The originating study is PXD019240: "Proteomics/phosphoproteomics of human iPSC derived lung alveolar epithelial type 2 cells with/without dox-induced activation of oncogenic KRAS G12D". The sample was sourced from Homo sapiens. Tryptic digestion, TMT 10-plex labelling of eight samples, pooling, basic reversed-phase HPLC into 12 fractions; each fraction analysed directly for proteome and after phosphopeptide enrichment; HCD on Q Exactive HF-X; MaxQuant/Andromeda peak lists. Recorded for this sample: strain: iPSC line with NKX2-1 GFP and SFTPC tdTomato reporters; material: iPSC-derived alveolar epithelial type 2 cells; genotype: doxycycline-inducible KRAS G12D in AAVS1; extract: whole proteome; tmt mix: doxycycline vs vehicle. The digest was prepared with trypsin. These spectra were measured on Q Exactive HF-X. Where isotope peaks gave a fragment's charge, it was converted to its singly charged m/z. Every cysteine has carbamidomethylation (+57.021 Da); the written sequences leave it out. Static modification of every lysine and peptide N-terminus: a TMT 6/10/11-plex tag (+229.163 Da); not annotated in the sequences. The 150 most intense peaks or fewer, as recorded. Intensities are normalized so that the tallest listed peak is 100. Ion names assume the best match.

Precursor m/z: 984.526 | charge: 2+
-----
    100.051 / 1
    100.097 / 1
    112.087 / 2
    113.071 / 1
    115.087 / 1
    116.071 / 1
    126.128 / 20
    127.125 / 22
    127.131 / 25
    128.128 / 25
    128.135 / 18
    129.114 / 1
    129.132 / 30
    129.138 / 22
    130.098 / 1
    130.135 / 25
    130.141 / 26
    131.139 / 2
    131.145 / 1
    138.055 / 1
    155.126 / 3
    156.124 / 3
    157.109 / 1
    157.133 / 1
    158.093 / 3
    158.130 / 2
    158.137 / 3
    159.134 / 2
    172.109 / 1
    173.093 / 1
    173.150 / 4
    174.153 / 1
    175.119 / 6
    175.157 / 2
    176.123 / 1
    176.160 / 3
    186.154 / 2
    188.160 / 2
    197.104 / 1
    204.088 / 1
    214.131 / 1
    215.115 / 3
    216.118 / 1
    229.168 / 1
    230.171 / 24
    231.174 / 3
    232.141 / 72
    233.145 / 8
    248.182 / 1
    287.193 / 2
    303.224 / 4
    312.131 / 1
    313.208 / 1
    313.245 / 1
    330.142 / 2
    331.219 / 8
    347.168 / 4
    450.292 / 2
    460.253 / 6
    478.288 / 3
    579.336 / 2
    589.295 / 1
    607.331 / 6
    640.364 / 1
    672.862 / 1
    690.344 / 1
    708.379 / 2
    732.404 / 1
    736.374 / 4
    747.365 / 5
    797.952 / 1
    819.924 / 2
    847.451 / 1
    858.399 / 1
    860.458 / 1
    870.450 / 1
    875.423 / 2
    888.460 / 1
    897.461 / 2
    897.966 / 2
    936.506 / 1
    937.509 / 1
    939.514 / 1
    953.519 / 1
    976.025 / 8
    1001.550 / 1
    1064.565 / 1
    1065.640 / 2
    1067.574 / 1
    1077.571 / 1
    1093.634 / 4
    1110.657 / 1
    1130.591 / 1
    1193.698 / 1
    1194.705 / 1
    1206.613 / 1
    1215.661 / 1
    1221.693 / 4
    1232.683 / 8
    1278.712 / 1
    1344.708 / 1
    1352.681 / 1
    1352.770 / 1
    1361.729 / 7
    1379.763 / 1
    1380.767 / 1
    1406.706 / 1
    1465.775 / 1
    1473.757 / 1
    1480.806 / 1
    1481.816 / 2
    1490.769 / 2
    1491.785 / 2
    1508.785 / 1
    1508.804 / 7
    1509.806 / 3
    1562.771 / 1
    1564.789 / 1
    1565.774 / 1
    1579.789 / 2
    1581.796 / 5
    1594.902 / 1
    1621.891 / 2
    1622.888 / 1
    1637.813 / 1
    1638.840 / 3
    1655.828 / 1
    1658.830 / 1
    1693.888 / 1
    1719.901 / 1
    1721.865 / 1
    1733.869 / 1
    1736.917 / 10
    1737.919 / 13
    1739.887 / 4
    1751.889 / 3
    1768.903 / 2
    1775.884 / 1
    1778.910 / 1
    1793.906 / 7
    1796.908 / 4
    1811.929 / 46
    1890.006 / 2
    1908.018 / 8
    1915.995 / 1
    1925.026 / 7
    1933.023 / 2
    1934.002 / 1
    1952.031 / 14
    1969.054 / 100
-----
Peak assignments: 232.141: y2 | 129.132: reporter ion | 130.141: reporter ion | 127.131: reporter ion | 130.135: reporter ion | 128.128: reporter ion | 230.171: cleaved tag | 129.138: reporter ion | 127.125: reporter ion | 126.128: reporter ion | 128.135: reporter ion | 1737.919: b11 iso1 | 1736.917: b11 | 976.025: precursor-NH3 2+ | 233.145: y2 iso1 | 331.219: b1 | 1232.683: y9 | 1508.804: b9 | 1361.729: y10 | 175.119: y1 | 460.253: y4 | 607.331: b3 | 747.365: y7 | 736.374: b4 | 303.224: a1 | 1093.634: b5 | 1221.693: b6 | 347.168: y3 | 478.288: b2 | 215.115: y2-NH3 | 231.174: cleaved tag iso1 | 1509.806: b9 iso1 | 158.093: y1-NH3 | 1490.769: y11 | 875.423: y8 | 579.336: a3 | 112.087: R-NH3 immonium | 1621.891: b10 | 330.142: y3-NH3 | 131.139: reporter ion | 450.292: a2 | 1065.640: a5 | 708.379: a4 | 1380.767: b8 iso1 | 690.344: y6 | 131.145: reporter ion | 858.399: y8-NH3 | 589.295: y5 | 1379.763: b8 | 1278.712: b7 | 1344.708: y10-NH3 | 1622.888: b10 iso1 | 1194.705: a6 iso1 | 1719.901: b11-NH3 | 1193.698: a6 | 1215.661: y9-NH3 | 157.109: y1-H2O | 1480.806: a9 | 176.123: y1 iso1 | 214.131: y2-H2O | 129.114: R immonium | 216.118: y2-NH3 iso1 | 888.460: b12-H2O 2+
Putative IDs:
#1 TFEEKQGTEIDGR	confident
Modifications: only the fixed ones
Molecular formula: C79[13C]8H140N20[15N]2O29
Calculated mass: 1967.0366 Da
Explained intensity: 62%
Bonds covered: 12 of 12
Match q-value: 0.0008
Source protein: Nucleolin (NCL, P19338)
Position in protein: 445-457
Organism: Homo sapiens
Measured neutral mass: 1967.037 Da